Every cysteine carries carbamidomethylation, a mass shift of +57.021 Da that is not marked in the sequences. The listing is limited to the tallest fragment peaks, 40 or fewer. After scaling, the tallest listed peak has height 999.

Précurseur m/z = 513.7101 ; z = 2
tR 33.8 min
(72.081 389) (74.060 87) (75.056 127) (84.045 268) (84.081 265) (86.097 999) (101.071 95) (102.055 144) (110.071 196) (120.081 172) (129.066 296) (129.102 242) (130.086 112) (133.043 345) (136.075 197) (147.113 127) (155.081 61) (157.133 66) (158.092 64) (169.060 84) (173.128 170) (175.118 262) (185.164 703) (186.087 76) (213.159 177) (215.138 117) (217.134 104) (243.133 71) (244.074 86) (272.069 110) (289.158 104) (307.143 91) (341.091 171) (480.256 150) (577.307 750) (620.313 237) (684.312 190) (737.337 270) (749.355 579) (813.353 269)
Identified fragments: immonium T (74.060), immonium E-H2O (84.045), a1 (102.055), immonium F (120.081), immonium C(cam) (133.043), y1-NH3 (158.092), y1 (175.118), b2-H2O (272.069), y5++ (289.158), y4 (480.256), y5 (577.307), y6 (737.337)
Putative peptide: ECCPGFTR - 99%
Elemental formula: C41H63N13O14S2
Monoisotopic mass: 1025.4059 Da
Error: -0.2 ppm
Share of listed intensity explained: 30%
Bonds covered: 4 of 7
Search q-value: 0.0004
Precursor neutral mass: 1025.406 Da
Residues whose order the peaks leave open: E1-C2, G5-T7

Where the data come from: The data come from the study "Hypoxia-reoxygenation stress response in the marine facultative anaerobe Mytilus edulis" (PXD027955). Species sampled: Mytilus edulis. Digestion enzyme: trypsin. Source instrument: Q Exactive.